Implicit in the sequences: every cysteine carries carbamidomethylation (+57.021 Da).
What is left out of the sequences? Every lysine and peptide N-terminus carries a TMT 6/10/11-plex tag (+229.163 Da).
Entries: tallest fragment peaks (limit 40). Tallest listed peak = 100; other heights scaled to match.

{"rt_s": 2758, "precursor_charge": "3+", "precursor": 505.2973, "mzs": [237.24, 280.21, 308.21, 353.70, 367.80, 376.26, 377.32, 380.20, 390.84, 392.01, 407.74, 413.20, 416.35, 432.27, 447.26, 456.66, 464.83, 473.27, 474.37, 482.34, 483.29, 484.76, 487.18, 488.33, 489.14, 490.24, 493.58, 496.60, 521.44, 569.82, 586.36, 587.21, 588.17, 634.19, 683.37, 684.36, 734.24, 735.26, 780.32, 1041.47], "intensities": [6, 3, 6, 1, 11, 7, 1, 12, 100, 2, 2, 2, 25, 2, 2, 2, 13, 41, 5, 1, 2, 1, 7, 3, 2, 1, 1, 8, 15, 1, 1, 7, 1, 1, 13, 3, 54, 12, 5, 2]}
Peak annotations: 367.80 = b4^2 | 376.26 = y1 | 377.32 = y1 iso1 | 390.84 = y5^2 | 416.35 = b5^2 | 464.83 = b6^2 | 473.27 = y2 | 474.37 = y2 iso1 | 521.44 = y7^2 or b7^2 | 587.21 = b3 | 588.17 = b3 iso1 | 683.37 = y4 | 684.36 = y4 iso1 | 734.24 = b4 | 735.26 = b4 iso1 | 780.32 = y5
Likeliest peptide: ENNFPPLPK (99%)
Modifications: only the fixed ones
Calculated mass: 1512.8706 Da
Mass error: -0.4 ppm
Matched intensity: 81%
Backbone bonds with an ion: 6 of 8
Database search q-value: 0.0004
Source protein: Secretory carrier-associated membrane protein 4 (SCAMP4, Q969E2)
Organism: Homo sapiens
Measured neutral mass: 1512.870 Da

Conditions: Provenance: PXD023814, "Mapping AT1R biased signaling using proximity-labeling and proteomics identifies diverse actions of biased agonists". Derived from Homo sapiens. Proteolysis: trypsin. Fragmentation mode: CID. MS2 resolution: low (0.5 m/z tolerance).